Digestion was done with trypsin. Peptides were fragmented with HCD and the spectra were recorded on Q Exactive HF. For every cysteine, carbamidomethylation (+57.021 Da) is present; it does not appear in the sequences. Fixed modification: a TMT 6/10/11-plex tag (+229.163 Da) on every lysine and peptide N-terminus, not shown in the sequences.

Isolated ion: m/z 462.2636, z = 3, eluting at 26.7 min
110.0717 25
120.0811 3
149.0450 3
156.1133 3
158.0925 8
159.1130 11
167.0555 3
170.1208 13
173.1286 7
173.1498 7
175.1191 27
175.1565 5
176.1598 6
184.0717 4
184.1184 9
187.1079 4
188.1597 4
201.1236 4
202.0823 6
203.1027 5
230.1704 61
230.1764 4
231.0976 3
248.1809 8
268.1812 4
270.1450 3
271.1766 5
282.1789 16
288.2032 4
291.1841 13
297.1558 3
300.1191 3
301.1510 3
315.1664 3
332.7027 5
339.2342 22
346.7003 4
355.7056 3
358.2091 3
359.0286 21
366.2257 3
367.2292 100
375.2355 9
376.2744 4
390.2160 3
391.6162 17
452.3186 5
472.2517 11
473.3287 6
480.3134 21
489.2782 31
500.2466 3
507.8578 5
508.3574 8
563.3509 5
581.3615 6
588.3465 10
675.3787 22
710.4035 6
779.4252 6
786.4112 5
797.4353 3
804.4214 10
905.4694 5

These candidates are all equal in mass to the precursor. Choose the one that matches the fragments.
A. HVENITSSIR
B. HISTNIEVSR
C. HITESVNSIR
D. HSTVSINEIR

C, HITESVNSIR.

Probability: 0.99
Annotation:
y1: 175.12
y2: 288.20
y3: 375.24
y4: 489.28
y5: 588.35
y6: 675.38
y7: 804.42
y8: 905.47
b1: 367.23
b1++: 184.12
b2: 480.31
b3: 581.36
b3++: 291.18
b4: 710.40
b4++: 355.71
b5: 797.44
y1-NH3: 158.09
y2-NH3: 271.18
y3-NH3: 358.21
y4-NH3: 472.25
y7-H2O: 786.41
b3-H2O: 563.35
b3-H2O++: 282.18
b4-H2O++: 346.70
b5-H2O: 779.43
b5-H2O++: 390.22
a1: 339.23
a2: 452.32
internal SV-CO: 159.11
internal SI-CO: 173.13
internal NS-H2O: 184.07
internal SV: 187.11
internal SI: 201.12
internal NS: 202.08
internal TE-CO: 203.10
internal TE: 231.10
internal NSI-H2O: 297.16
internal SVN: 301.15
internal NSI: 315.17
imm(H): 110.07
tag ion: 230.17